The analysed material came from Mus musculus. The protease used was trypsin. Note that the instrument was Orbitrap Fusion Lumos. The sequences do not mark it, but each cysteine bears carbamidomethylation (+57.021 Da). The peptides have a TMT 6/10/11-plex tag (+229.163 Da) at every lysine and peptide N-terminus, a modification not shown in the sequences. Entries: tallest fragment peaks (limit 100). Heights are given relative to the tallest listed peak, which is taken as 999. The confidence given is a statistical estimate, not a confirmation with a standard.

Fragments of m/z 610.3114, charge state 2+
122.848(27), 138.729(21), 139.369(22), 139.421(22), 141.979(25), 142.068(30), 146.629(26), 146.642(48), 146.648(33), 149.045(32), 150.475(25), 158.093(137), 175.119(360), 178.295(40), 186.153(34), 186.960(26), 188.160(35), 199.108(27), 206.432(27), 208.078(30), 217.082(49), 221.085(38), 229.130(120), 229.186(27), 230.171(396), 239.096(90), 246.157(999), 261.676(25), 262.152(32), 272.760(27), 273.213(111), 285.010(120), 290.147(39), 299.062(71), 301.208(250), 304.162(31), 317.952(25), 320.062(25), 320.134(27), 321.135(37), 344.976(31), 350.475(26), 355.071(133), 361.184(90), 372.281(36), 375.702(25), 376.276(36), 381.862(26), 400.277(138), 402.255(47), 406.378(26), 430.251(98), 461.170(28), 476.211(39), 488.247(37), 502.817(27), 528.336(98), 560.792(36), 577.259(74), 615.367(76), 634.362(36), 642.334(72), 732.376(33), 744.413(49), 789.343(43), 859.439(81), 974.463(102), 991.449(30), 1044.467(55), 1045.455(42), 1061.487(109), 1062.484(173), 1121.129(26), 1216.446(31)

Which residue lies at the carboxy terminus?
Arginine, R.

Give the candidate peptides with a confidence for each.
AVQSEDDAR (99%)

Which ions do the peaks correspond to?
y1-NH3+ at 158.093, y1+ at 175.119, internal SE at 217.082, y2-NH3+ at 229.130, whole tag at 230.171, y2+ at 246.157, a1+ at 273.213, b1+ at 301.208, y3+ at 361.184, a2+ at 372.281, b2+ at 400.277, y4+ at 476.211, b3+ at 528.336, b4+ at 615.367, b5+ at 744.413, b6+ at 859.439, b7+ at 974.463

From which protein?
MAP kinase-activating death domain protein (Madd, Q80U28), residues 985 to 993.